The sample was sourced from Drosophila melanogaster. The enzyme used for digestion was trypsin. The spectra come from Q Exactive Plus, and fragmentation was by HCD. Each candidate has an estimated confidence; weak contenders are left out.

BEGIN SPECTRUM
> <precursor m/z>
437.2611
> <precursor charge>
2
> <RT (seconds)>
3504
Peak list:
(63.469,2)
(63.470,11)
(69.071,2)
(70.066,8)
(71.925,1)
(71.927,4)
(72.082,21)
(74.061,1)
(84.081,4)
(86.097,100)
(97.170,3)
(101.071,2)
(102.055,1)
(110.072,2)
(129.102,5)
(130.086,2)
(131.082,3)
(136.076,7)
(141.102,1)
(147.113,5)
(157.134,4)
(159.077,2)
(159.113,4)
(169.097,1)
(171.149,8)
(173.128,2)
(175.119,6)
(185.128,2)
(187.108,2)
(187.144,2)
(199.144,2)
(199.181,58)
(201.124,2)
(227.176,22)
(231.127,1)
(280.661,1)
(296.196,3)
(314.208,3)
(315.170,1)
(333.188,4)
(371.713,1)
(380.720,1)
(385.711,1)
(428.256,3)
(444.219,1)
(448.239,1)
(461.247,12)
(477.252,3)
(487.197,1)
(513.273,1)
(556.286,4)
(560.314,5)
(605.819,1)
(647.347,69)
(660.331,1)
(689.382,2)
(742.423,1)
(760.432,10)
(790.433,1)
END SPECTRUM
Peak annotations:
imm. V 72.082
imm. L/I 86.097
imm. Q 101.071
SA-CO internal 131.082
SA internal 159.077
SV-CO internal 159.113
SV-H2O internal 169.097
LS-CO internal 173.128
y1 175.119
SV internal 187.108
a2 199.181
LS internal 201.124
b2 227.176
y4++ 231.127
y5++ 280.661
b3-H2O 296.196
b3 314.208
y6-H2O++ 315.170
y3 333.188
y7-H2O++ 371.713
y7++ 380.720
precursor-H2O++ 428.256
y4-NH3 444.219
y4 461.247
y5 560.314
y6 647.347
y7-H2O 742.423
y7 760.432
Candidates:
* ILSVQSAR, high
Mods: none
Chemical formula: C37H68N12O12
Explained intensity: 79%
From protein: Membrane-associated protein Hem (Hem, P55162)
Protein positions: 636-643
Neutral mass: 872.508 Da